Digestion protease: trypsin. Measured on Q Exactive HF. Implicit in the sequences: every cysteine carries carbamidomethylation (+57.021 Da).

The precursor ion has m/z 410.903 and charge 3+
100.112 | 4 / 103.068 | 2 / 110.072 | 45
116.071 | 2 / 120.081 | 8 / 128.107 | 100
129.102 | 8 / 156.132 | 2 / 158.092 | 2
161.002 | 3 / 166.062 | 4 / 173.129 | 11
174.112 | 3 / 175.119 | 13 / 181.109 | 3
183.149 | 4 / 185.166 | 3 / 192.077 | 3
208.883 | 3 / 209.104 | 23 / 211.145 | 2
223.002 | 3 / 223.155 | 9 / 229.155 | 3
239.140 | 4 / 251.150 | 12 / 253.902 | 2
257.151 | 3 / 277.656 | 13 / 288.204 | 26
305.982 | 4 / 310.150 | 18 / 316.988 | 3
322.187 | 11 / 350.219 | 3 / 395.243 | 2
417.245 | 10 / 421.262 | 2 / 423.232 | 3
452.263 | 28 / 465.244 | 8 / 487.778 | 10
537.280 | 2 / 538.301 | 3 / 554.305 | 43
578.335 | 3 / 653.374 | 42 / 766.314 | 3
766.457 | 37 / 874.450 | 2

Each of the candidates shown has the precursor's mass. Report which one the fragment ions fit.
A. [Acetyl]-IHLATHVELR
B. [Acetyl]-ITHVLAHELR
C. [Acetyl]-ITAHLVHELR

Answer: C ([Acetyl]-ITAHLVHELR). The number of matched b and y ions is 6 for A, 8 for B and 13 for C.

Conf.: 90%
Peak identities: 175.119 = y1, 288.204 = y2, 417.245 = y3, 554.305 = y4, 277.656 = y4(2+), 653.374 = y5, 766.457 = y6, 452.263 = y7(2+), 487.778 = y8(2+), 538.301 = y9(2+), 257.151 = b2, 465.244 = b4, 578.335 = b5, 158.092 = y1-17, 537.280 = y4-17, 239.140 = b2-18, 128.107 = a1, 229.155 = a2, 181.109 = int AH-28, 209.104 = int AH, 223.155 = int HL-28, 251.150 = int HL, 310.150 = int TAH, 322.187 = int AHL, 350.219 = int HLV, 423.232 = int TAHL, 110.072 = immonium H